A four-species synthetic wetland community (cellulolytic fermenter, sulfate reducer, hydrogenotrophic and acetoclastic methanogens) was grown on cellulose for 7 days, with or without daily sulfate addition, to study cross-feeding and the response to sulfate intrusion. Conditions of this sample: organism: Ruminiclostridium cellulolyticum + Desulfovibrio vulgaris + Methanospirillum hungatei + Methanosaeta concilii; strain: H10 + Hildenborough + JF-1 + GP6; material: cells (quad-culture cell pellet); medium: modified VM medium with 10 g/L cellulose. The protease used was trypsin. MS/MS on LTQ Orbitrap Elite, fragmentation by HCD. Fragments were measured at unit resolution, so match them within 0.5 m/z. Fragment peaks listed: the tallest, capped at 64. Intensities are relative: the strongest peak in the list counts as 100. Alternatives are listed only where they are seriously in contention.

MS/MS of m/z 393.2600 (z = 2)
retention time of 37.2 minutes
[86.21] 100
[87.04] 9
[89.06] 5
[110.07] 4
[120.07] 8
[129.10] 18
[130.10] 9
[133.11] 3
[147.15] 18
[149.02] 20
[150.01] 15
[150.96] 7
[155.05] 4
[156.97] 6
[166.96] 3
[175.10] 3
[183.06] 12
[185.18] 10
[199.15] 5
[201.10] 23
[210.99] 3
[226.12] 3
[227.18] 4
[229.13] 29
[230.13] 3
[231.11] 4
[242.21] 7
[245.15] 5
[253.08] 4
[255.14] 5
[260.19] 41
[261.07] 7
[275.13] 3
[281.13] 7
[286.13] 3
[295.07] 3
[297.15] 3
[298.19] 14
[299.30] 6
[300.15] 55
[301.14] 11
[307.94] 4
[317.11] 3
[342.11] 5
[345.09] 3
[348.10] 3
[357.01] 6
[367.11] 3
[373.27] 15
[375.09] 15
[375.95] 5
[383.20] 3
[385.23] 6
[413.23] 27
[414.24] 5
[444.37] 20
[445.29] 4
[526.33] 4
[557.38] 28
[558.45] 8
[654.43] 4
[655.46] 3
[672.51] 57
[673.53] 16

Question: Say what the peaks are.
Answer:
147.15 → y_1 +K
260.19 → y_2 +L
373.27 → y_3 +L
444.37 → y_4 +A
672.51 → y_6 +EV
413.23 → b_4
129.10 → y_1-18
242.21 → y_2-18
654.43 → y_6-18
414.24 → b_4+i
445.29 → y_4+i
673.53 → y_6+i

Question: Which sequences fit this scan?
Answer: IEVALLK (95%)

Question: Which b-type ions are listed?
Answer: b4.

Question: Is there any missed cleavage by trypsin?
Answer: No.